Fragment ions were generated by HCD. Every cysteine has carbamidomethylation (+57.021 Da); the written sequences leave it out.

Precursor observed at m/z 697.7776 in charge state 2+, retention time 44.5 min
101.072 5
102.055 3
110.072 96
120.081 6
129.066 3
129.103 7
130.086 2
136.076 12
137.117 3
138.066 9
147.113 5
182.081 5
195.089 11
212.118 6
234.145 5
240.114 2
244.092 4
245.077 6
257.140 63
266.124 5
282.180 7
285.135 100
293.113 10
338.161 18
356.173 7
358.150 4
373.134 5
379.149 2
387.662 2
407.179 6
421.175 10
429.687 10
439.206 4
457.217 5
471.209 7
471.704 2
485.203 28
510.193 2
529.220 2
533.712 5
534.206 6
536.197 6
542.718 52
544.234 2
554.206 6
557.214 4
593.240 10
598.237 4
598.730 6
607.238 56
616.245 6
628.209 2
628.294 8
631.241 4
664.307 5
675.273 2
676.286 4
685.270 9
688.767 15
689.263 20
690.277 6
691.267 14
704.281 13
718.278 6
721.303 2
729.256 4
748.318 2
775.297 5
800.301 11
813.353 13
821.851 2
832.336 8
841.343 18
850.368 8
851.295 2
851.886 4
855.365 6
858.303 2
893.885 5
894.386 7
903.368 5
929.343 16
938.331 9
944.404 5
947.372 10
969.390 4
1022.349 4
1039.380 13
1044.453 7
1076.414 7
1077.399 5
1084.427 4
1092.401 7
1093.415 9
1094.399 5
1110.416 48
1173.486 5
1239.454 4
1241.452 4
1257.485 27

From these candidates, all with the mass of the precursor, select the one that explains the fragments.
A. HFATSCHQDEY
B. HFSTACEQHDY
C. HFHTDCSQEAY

The answer is A.

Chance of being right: 0.99
Marked peaks:
  101.072 immonium Q
  102.055 immonium E
  110.072 immonium H
  120.081 immonium F
  136.076 immonium Y
  182.081 y1
  244.092 int QD
  245.077 int DE
  257.140 a2
  266.124 int HQ
  285.135 b2
  293.113 y2-H2O
  338.161 b3-H2O
  356.173 b3
  373.134 int QDE
  421.175 b7^2
  439.206 b4-H2O
  457.217 b4
  485.203 b8^2
  510.193 int HQDE
  533.712 b9-H2O^2
  534.206 b9-NH3^2
  536.197 y4-H2O
  542.718 b9^2
  554.206 y4
  598.237 b10-H2O^2
  598.730 b10-NH3^2
  607.238 b10^2
  676.286 a6
  688.767 parent-H2O^2
  689.263 parent-NH3^2
  691.267 y5
  704.281 b6
  841.343 b7
  851.295 y6
  938.331 y7
  1022.349 y8-NH3
  1039.380 y8
  1084.427 b9
  1092.401 y9-H2O
  1110.416 y9
  1257.485 y10